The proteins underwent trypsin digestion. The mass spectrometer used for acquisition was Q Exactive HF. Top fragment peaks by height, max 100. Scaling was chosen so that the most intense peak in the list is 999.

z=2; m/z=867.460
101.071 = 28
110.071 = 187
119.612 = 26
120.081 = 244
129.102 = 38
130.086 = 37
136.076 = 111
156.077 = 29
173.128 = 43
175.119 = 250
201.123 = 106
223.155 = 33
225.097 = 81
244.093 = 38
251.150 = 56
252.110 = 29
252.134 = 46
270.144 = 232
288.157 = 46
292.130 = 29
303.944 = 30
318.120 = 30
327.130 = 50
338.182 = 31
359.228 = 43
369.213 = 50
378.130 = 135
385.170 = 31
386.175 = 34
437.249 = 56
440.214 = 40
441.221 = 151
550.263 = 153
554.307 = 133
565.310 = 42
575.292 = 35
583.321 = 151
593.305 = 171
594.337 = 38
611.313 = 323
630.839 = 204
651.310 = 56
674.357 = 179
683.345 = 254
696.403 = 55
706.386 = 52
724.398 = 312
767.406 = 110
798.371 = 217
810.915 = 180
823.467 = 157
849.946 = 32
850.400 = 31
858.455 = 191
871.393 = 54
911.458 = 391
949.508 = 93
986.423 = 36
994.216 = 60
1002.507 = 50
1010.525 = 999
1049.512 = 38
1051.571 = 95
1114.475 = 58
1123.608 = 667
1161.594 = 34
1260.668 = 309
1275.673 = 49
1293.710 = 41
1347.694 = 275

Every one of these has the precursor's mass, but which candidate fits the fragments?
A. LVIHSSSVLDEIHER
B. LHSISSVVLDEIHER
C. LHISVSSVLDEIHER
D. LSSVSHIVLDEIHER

LSSVSHIVLDEIHER, choice D. b and y ion matches: 12 for A, 14 for B, 13 for C and 21 for D.

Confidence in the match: very high, 99%
Ion assignments:
- H immonium, 110.071
- a2, 173.128
- y1, 175.119
- b2, 201.123
- HI-CO internal, 223.155
- SH internal, 225.097
- HI internal, 251.150
- b3-H2O, 270.144
- b3, 288.157
- SHI internal, 338.182
- b4-H2O, 369.213
- VSHI internal, 437.249
- y3, 441.221
- y4, 554.307
- a6, 583.321
- b6-H2O, 593.305
- b6, 611.313
- y10++, 630.839
- y11++, 674.357
- y5, 683.345
- a7, 696.403
- b7-H2O, 706.386
- b7, 724.398
- y13++, 767.406
- y6, 798.371
- y14++, 810.915
- b8, 823.467
- prec-H2O++, 858.455
- y7, 911.458
- y8, 1010.525
- b10, 1051.571
- y9, 1123.608
- y10, 1260.668
- b12, 1293.710
- y11, 1347.694